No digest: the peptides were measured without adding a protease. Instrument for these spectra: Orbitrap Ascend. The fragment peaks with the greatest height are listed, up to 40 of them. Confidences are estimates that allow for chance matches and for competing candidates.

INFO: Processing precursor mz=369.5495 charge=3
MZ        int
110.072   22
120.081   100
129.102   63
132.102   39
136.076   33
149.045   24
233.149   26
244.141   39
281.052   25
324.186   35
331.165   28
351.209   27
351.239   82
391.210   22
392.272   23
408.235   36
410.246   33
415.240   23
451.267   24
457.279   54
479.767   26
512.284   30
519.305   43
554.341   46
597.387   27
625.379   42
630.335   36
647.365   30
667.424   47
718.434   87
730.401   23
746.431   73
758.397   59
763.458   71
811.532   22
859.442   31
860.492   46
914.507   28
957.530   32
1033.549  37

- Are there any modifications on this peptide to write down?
  No modification to report.

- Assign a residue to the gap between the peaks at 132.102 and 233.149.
  The difference is 101.047, which corresponds to threonine (T), residue mass 101.048.

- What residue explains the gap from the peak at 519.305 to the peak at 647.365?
  The spacing of 128.060 matches glutamine (Q), whose residue mass is 128.059.

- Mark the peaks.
  132.102,y1
233.149,y2
244.141,b2
391.210,b3
519.305,b4
647.365,b5
324.186,b5++
746.431,b6
630.335,b5-NH3
957.530,b8-H2O
718.434,a6
120.081,imm(F)

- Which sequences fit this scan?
  SRFKQVQTL
Estimated probability: 99%